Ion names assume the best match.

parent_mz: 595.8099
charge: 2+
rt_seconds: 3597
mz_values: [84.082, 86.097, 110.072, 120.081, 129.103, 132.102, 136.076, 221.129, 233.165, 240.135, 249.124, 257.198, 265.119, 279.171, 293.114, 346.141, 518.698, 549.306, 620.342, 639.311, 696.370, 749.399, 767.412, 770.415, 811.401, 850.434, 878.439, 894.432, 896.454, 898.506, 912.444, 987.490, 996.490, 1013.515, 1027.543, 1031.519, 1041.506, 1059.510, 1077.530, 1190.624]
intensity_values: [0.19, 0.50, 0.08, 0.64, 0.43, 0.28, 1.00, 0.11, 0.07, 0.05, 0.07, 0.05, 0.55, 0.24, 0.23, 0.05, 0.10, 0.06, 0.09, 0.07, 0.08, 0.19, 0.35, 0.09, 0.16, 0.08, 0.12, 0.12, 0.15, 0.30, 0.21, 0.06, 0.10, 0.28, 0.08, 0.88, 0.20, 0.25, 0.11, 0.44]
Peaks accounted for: 84.082: imm. K-NH3, 86.097: imm. L/I, 120.081: imm. F, 132.102: y1, 136.076: imm. Y, 221.129: TF-CO internal, 249.124: TF internal, 257.198: KK internal, 265.119: a2, 279.171: y2, 293.114: b2, 549.306: b4, 696.370: b5, 770.415: y6, 811.401: b6, 894.432: b7-H2O, 898.506: y7, 912.444: b7, 1027.543: y8, 1031.519: a8, 1041.506: b8-H2O, 1059.510: b8
Sequence: YEKKFDTFI (confidence 99%)
Chemical formula: C58H83N11O16
Mass error: +2.8 ppm
Bond coverage: 8 of 8
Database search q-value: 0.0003

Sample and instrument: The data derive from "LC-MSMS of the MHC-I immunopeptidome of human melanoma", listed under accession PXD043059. Taxonomy: Homo sapiens. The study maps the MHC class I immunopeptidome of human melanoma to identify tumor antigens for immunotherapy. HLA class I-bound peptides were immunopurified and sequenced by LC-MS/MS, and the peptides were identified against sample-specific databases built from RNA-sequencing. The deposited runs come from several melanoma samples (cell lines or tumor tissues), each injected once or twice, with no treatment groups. The samples were not digested with a protease. Spectra were acquired on orbitrap.